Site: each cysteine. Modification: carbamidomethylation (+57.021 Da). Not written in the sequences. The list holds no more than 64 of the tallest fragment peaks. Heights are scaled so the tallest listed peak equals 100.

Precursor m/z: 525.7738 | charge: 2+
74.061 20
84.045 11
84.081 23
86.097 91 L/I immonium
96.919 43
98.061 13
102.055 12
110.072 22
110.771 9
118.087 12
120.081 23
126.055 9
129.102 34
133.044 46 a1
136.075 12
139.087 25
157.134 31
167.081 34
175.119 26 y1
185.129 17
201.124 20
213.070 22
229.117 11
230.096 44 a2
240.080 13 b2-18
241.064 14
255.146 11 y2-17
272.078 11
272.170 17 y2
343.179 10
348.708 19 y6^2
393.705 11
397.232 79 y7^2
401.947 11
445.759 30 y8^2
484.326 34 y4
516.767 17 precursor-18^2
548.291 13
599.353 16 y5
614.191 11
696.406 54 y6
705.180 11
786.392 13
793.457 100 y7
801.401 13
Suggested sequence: CPPPDVLPR (99%)
Elemental formula: C46H75N13O13S | Error: +0.2 ppm | Explained intensity: 53% | Bond coverage: 7 of 8 | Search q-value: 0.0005 | Measured neutral mass: 1049.533 Da

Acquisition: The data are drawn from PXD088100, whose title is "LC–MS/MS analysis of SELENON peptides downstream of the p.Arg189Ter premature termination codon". Organism: Homo sapiens. Recorded for this sample: strain: HEK293; material: cultured cells; genotype: expressing SELENON R189* nonsense variant (FLAG-tagged); treatment: sodium selenite; dose: 1 µM; extract: FLAG immunoprecipitation, gel-separated. enzyme=trypsin. How were the spectra acquired? On Q Exactive, using HCD.